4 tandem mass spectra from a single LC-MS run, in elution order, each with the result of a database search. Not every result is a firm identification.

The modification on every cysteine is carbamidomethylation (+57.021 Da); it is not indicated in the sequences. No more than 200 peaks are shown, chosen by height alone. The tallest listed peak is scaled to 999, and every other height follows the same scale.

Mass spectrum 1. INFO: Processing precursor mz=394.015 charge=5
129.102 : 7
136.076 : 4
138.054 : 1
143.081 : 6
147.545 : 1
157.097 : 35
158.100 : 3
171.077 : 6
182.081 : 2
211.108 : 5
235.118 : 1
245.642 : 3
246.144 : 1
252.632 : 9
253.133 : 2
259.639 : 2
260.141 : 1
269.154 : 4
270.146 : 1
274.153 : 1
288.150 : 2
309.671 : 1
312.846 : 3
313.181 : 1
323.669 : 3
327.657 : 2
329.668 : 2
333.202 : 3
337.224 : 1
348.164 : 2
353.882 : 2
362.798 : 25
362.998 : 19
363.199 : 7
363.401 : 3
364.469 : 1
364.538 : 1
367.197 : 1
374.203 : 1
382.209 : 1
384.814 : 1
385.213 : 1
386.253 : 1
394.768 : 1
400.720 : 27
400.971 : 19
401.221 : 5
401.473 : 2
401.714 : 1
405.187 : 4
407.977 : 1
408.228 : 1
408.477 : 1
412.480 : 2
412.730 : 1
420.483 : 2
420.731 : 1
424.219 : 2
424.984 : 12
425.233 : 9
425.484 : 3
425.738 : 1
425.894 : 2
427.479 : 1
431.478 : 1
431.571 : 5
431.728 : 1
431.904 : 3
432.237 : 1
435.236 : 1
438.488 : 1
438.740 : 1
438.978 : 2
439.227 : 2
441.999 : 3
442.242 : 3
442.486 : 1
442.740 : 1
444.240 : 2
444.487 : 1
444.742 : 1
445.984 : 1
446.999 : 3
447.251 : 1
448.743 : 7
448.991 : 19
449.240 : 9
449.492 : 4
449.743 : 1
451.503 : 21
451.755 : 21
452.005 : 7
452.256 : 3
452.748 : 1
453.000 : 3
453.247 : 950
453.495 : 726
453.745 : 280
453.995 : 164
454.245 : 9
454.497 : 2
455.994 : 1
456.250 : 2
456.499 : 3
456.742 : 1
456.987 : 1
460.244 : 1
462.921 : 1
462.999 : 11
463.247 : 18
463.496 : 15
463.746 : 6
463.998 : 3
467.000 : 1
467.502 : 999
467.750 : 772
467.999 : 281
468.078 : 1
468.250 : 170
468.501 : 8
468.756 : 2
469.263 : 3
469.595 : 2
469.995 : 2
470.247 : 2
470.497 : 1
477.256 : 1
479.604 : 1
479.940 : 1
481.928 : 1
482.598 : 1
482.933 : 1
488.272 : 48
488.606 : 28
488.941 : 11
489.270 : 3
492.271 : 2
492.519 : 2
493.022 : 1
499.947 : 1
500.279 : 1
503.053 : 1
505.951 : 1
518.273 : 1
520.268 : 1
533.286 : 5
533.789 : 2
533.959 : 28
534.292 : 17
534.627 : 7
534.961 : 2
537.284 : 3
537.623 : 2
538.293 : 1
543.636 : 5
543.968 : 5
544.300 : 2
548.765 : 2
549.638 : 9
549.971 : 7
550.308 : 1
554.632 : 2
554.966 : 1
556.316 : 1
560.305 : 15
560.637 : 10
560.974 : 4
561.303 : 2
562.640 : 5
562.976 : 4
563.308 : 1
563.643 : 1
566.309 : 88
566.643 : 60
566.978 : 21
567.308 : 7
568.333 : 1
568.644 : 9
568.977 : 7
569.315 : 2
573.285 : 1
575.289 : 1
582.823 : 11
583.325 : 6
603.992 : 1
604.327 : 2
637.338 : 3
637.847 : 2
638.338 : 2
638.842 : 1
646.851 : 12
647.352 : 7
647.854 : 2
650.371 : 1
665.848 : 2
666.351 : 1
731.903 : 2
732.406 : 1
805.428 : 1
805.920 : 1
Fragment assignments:
- y1+ +Y, 182.081
- y3+ +NK, 424.219
- y4++ +L, 269.154
- y5++ +K, 333.202
- y7+++ +RD, 312.846
- y8++ +E, 533.286
- y9++ +V, 582.823
- y10++ +Q, 646.851
- y10+++, 431.571
- y11+++ +I, 469.263
- y12++ +G, 731.903
- y12+++, 488.272
- y15+++ +PPH(ox), 603.992
- y15^5, 362.798
- y16^5 +G, 374.203
- b2+ +VG, 157.097
- b5++ +PPH(ox), 252.632
- b8++ +GIQ, 401.714
- b13+++, 477.256
- y4-NH3+, 520.268
- y6-NH3++, 382.209
- y7-NH3++, 460.244
- b9-H2O++, 442.242
- a2+, 129.102
- parent++++, 492.271
- Imm-Y, 136.076
- b2+ isotope, 158.100
- b5++ isotope, 253.133
- y7+++ isotope, 313.181
- y15^5 isotope, 362.998
- y15^5 2nd isotope, 363.199
- y15^5 3rd isotope, 363.401
- y10+++ isotope, 431.904
- y10+++ 2nd isotope, 432.237
- b9-H2O++ isotope, 442.740
- y11+++ isotope, 469.595
- y12+++ isotope, 488.606
- y12+++ 2nd isotope, 488.941
- parent++++ isotope, 492.519
- y8++ isotope, 533.789
- y9++ isotope, 583.325
- y15+++ isotope, 604.327
- y10++ isotope, 647.352
- y10++ 2nd isotope, 647.854
- y12++ isotope, 732.406
Shortlist:
  VGPPH(ox)GIQVERDKLNKY [15%]
  VGP(ox)PHGIQVERDKLNKY [10%]
  VGPP(ox)HGIQVERDKLNKY [10%]
  something else [65%]

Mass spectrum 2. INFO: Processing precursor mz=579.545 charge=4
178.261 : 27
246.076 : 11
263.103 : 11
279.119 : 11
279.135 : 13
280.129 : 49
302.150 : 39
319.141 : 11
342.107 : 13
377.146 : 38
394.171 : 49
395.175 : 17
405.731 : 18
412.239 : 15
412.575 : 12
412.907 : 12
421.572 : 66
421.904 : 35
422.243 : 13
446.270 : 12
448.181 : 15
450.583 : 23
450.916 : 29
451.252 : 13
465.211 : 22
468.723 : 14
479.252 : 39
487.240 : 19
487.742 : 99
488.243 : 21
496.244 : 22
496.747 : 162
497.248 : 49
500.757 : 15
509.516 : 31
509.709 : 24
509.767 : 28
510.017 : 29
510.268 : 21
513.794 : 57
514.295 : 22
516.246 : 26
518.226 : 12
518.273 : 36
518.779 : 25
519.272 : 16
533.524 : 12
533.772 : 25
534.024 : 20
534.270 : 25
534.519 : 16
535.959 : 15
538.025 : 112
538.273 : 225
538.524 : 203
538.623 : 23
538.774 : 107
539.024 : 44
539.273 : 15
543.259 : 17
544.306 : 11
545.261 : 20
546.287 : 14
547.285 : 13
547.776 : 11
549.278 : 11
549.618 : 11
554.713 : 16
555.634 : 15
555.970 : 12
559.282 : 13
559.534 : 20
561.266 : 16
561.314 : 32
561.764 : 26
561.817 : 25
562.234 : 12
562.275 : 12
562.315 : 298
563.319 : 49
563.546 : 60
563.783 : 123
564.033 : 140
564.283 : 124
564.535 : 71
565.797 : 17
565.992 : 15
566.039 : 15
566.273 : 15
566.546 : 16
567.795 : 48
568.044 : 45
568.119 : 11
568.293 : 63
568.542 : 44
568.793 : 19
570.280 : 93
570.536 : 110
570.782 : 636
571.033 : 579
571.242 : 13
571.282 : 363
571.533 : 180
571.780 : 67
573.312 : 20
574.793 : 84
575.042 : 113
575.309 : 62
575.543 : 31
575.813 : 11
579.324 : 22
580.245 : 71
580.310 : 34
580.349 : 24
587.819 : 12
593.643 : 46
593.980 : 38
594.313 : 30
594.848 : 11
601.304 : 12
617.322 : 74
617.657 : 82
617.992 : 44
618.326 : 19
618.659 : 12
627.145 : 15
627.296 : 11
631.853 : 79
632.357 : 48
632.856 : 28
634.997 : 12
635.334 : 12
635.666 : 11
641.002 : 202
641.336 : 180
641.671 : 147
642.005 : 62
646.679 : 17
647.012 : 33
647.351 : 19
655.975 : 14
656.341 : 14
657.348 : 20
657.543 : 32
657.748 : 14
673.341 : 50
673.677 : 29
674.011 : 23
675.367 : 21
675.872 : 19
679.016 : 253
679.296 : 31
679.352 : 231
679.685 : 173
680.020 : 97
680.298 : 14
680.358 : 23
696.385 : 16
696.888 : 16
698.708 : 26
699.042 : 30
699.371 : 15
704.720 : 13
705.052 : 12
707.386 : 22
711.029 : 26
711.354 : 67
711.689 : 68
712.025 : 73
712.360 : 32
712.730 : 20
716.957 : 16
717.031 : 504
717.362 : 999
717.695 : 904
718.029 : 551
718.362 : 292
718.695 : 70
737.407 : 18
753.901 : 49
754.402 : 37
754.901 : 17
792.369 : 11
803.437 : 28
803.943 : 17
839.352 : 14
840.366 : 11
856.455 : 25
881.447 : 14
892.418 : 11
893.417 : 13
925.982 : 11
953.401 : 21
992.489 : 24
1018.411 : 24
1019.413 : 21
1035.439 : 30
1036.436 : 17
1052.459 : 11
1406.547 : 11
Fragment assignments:
- y2+ +NF, 280.129
- y3+ +N, 394.171
- y4+ +A, 465.211
- y10+, 1052.459
- b9++, 575.309
- b10++ +I, 631.853
- b10+++, 421.572
- b11++ +S, 675.367
- b11+++, 450.583
- b15+++, 593.643
- b16+++ +A, 617.322
- b17+++ +A, 641.002
- b18+++ +N, 679.016
- b19+++ +N, 717.031
- y2-NH3+, 263.103
- y3-NH3+, 377.146
- y4-NH3+, 448.181
- y10-NH3+, 1035.439
- y10-NH3++, 518.226
- b8-H2O++, 509.767
- b15-NH3++, 881.447
- parent-H2O++++, 574.793
- parent-NH3++++, 575.042
- y3+ isotope, 395.175
- b10+++ isotope, 421.904
- b10+++ 2nd isotope, 422.243
- b11+++ isotope, 450.916
- b11+++ 2nd isotope, 451.252
- b8-H2O++ isotope, 510.268
- b9++ isotope, 575.813
- b15+++ isotope, 593.980
- b15+++ 2nd isotope, 594.313
- b16+++ isotope, 617.657
- b16+++ 2nd isotope, 617.992
- b16+++ 3rd isotope, 618.326
- b10++ isotope, 632.357
- b10++ 2nd isotope, 632.856
- b17+++ isotope, 641.336
- b17+++ 2nd isotope, 641.671
- b17+++ 3rd isotope, 642.005
- b11++ isotope, 675.872
- b18+++ isotope, 679.352
- b18+++ 2nd isotope, 679.685
- b18+++ 3rd isotope, 680.020
- b19+++ isotope, 717.362
- b19+++ 2nd isotope, 717.695
- b19+++ 3rd isotope, 718.029
- y10-NH3+ isotope, 1036.436
Shortlist:
  RQLFHPEQLISGKEDAANNF as its M+1 isotope [85%]
  something else [15%]
Formula: C102H156N30O32 | Monoisotopic mass: 2313.1502 Da | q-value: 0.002 | Residues whose order the peaks leave open: R1-L9, G12-D15

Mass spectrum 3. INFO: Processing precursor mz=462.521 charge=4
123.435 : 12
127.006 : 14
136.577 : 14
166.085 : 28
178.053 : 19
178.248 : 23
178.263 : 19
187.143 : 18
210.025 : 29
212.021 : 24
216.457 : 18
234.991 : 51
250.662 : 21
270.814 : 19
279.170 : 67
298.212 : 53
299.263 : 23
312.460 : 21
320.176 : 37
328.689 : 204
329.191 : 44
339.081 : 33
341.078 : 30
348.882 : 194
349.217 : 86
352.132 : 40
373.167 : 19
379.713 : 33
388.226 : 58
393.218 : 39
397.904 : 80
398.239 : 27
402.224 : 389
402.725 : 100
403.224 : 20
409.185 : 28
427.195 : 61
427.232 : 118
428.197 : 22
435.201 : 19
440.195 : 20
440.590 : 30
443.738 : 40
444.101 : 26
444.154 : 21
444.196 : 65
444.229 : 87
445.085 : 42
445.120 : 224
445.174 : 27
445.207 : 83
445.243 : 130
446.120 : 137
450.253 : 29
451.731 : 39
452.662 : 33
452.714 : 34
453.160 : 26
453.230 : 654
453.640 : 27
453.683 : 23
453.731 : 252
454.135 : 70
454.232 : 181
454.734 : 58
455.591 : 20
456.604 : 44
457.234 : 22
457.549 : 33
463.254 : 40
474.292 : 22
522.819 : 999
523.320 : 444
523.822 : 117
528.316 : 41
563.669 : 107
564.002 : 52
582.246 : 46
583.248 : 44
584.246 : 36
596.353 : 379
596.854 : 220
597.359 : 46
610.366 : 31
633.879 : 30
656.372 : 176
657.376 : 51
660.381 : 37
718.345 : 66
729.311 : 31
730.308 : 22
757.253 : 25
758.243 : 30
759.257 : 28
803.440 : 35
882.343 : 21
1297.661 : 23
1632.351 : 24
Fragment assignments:
- y8++, 474.292
- y9++ +P, 522.819
- y9+++, 348.882
- y10++ +F, 596.353
- y10+++, 397.904
- y11++ +Q, 660.381
- y11+++, 440.590
- y15+++, 563.669
- b6+, 528.316
- b7+ +Q, 656.372
- b7++, 328.689
- b8+ +F, 803.440
- b8++, 402.224
- b7-NH3++, 320.176
- b8-H2O++, 393.218
- b7++ isotope, 329.191
- y9+++ isotope, 349.217
- y10+++ isotope, 398.239
- b8++ isotope, 402.725
- b8++ 2nd isotope, 403.224
- y9++ isotope, 523.320
- y9++ 2nd isotope, 523.822
- y15+++ isotope, 564.002
- y10++ isotope, 596.854
- y10++ 2nd isotope, 597.359
- b7+ isotope, 657.376
Shortlist:
  SAKAGLQFPVGRIARYL [90%]
Formula: C85H139N25O21 | Monoisotopic mass: 1846.0577 Da | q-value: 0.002 | Residues whose order the peaks leave open: S1-A2, K3-L6, V10-L17

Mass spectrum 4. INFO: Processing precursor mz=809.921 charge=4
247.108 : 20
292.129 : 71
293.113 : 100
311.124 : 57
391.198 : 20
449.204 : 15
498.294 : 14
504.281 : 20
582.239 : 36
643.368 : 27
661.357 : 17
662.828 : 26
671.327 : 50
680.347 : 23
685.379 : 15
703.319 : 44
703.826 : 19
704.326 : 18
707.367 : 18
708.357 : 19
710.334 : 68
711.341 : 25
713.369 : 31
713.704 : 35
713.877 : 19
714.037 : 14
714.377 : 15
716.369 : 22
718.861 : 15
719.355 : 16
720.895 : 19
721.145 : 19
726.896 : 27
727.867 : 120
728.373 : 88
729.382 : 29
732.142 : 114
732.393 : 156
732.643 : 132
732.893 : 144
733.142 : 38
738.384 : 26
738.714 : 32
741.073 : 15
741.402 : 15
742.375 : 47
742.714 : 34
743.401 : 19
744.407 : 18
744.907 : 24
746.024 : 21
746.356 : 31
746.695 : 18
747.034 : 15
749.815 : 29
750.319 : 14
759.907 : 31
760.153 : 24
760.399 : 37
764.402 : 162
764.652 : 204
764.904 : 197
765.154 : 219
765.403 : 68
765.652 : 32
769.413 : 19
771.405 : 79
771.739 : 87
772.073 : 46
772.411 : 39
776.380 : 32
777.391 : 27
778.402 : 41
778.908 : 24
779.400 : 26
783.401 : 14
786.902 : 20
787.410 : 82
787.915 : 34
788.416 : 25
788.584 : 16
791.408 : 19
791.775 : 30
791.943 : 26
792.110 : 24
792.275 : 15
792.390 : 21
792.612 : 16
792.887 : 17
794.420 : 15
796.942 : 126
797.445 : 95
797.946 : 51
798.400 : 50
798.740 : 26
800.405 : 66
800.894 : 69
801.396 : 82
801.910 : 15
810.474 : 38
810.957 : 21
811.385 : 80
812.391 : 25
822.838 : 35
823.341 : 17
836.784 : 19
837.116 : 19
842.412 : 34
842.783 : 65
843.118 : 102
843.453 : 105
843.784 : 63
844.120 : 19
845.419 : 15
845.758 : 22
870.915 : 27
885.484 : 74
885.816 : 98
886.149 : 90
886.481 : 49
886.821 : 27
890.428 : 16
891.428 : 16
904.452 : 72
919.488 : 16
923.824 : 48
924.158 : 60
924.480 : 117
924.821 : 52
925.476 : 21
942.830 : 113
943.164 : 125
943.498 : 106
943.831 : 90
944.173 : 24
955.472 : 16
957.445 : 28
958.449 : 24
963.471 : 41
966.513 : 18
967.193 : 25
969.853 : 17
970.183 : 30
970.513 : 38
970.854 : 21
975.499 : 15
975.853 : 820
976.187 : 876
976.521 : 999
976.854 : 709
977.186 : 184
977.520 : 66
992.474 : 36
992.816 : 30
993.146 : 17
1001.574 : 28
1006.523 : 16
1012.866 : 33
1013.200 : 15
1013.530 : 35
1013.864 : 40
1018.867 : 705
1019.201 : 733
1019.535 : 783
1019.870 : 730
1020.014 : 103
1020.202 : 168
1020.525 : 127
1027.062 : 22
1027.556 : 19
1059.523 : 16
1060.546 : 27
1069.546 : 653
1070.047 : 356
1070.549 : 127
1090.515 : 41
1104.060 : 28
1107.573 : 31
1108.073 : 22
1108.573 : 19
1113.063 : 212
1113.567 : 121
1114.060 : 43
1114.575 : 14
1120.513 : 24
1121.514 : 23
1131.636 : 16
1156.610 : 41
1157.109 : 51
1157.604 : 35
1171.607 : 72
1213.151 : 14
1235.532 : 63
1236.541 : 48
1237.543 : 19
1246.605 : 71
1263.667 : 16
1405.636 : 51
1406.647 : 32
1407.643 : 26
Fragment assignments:
- y2+ +EY, 311.124
- y5+ +DGV, 582.239
- y6+ +K, 710.334
- b21++, 1027.062
- b22+++ +C, 738.384
- b23++ +V, 1156.610
- b23+++, 771.405
- b24++ +I, 1213.151
- b25++ +T, 1263.667
- b25+++, 842.783
- b26+++ +K, 885.484
- b27+++ +D, 923.824
- b28+++ +G, 942.830
- b29+++ +V, 975.853
- b30+++ +E, 1018.867
- y2-H2O+, 293.113
- y4-H2O+, 449.204
- y6+ isotope, 711.341
- b22+++ isotope, 738.714
- b23+++ isotope, 771.739
- b23+++ 2nd isotope, 772.073
- b23+++ 3rd isotope, 772.411
- b25+++ isotope, 843.118
- b25+++ 2nd isotope, 843.453
- b25+++ 3rd isotope, 843.784
- b26+++ isotope, 885.816
- b26+++ 2nd isotope, 886.149
- b26+++ 3rd isotope, 886.481
- b27+++ isotope, 924.158
- b28+++ isotope, 943.164
- b28+++ 2nd isotope, 943.498
- b28+++ 3rd isotope, 943.831
- b29+++ isotope, 976.187
- b29+++ 2nd isotope, 976.521
- b29+++ 3rd isotope, 976.854
- b30+++ isotope, 1019.201
- b30+++ 2nd isotope, 1019.535
- b30+++ 3rd isotope, 1019.870
- b21++ isotope, 1027.556
- b23++ isotope, 1157.109
- b23++ 2nd isotope, 1157.604
Shortlist:
  VAKGIRSGVLNDLGSGSNVDLCVITKDGVEY as its M+1 isotope [85%]
  something else [15%]
Formula: C138H231N39O48S | Monoisotopic mass: 3234.6554 Da | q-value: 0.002 | Taxon: Chlamydomonas reinhardtii | Residues whose order the peaks leave open: V1-L21

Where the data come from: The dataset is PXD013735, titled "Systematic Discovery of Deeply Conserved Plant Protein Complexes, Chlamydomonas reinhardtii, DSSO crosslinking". The sample analysed here came from Chlamydomonas reinhardtii. Experimental condition: run type: fraction series; strain: UTEX 90; material: whole-cell native extract; treatment: DSSO crosslinking (0.5 mM, 1 hour); extract: size exclusion chromatography fraction of native extract; fraction: SEC fraction 16. The proteins were cleaved with chymotrypsin. Precursors were fragmented using CID; instrument: Orbitrap Fusion Lumos.